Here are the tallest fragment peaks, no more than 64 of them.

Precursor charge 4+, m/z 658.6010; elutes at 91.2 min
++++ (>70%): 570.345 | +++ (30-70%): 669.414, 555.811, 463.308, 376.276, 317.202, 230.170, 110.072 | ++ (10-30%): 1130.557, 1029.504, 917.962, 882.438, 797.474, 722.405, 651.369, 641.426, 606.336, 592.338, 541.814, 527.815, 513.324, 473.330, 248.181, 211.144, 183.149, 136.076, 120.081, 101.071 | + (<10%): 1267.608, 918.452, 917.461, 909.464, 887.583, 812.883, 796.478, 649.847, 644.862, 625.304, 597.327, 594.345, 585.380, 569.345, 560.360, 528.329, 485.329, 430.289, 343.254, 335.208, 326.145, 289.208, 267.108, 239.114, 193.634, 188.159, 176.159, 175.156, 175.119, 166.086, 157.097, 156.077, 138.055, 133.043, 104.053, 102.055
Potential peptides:
1. (+229.16)-SPVGVQPILN(+0.98)EHTFC(+57.02)AGMSK(+229.16) 55%
2. (+229.16)-SPVGVQPILNEHTFC(+57.02)AGMSK(+229.16) with an M+1 precursor 40%
Either deamidation, or the instrument picked a heavier isotope.
Precursor neutral mass: 2630.375 Da
Assignments (first sequence): y1 at 376.276, y2 at 463.308, y3 at 594.345, y4 at 651.369, y5 at 722.405, y6 at 882.438, y7 at 1029.504, y8 at 1130.557, y9 at 1267.608, y12²⁺ at 812.883, y14²⁺ at 917.962, b1 at 317.202, b3 at 513.324, b4 at 570.345, b5 at 669.414, b6 at 797.474, y9-H2O²⁺ at 625.304, a1 at 289.208, a3 at 485.329, int. VG at 157.097, int. PI-CO at 183.149, int. PI at 211.144, int. HT at 239.114, int. EH at 267.108, immonium Q at 101.071, immonium E at 102.055, immonium M at 104.053, immonium H at 110.072, immonium F at 120.081, immonium C(cam) at 133.043, whole tag at 230.170

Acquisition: In terms of species, the sample is from Canis lupus familiaris. Protein digestion was performed with trypsin. Acquired on Q Exactive Plus.